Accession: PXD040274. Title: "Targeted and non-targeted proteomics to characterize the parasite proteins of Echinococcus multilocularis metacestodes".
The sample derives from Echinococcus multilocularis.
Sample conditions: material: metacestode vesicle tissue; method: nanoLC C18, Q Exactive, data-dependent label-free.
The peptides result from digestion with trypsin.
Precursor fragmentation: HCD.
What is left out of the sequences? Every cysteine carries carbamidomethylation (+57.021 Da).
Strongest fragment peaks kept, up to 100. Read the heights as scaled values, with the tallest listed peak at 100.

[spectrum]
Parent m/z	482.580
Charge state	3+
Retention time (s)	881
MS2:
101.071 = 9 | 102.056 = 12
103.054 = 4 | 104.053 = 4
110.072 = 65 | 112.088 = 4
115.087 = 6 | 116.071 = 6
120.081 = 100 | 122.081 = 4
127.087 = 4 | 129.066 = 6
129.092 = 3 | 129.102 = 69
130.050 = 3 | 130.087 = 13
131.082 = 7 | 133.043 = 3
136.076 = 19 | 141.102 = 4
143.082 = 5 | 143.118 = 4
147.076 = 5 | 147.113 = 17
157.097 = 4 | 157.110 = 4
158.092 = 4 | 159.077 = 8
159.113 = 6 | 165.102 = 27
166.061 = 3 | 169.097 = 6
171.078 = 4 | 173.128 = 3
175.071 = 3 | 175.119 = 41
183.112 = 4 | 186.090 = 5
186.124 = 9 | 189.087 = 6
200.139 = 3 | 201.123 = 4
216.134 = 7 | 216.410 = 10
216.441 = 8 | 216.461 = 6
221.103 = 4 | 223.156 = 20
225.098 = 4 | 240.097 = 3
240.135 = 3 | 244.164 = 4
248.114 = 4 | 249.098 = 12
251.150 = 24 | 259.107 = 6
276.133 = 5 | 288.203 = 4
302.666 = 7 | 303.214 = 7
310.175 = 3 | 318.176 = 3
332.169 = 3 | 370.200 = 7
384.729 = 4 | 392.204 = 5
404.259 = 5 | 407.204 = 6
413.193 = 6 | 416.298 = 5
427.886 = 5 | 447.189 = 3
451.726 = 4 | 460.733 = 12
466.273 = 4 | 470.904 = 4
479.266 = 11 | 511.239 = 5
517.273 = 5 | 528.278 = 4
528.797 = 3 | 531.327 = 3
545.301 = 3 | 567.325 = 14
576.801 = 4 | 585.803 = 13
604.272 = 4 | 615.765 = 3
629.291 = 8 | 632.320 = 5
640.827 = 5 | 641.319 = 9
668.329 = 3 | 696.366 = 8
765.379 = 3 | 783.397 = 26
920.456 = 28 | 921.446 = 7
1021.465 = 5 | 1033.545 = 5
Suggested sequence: FQHLHSETYKR 99%
PTMs: none
Elemental formula: C65H96N20O18
Monoisotopic mass: 1444.7211 Da
Intensity explained: 52%
Backbone bonds with an ion: 9 of 10
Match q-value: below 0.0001
From protein: Beta 14 galactosyltransferase 7 (EmuJ_000827800, A0A068YBM8)
Position in protein: 223-233
Organism: Echinococcus multilocularis
Precursor neutral mass: 1444.718 Da
Peaks accounted for:
mz,ion
101.071,immonium Q
102.056,immonium E
110.072,immonium H
112.088,immonium R-17
120.081,immonium F
136.076,immonium Y
157.110,y1-18
158.092,y1-17
175.119,y1
223.156,internal HL-28
225.098,internal HS
251.150,internal HL
259.107,b2-17
276.133,b2
303.214,y2
332.169,b5^2+
392.204,y6^2+
413.193,b3
451.726,y7-18^2+
460.733,y7^2+
466.273,y3
517.273,y8^2+
567.325,y4
576.801,y9-18^2+
585.803,y9^2+
640.827,y10-18^2+
641.319,y10-17^2+
696.366,y5
765.379,y6-18
783.397,y6
920.456,y7
1033.545,y8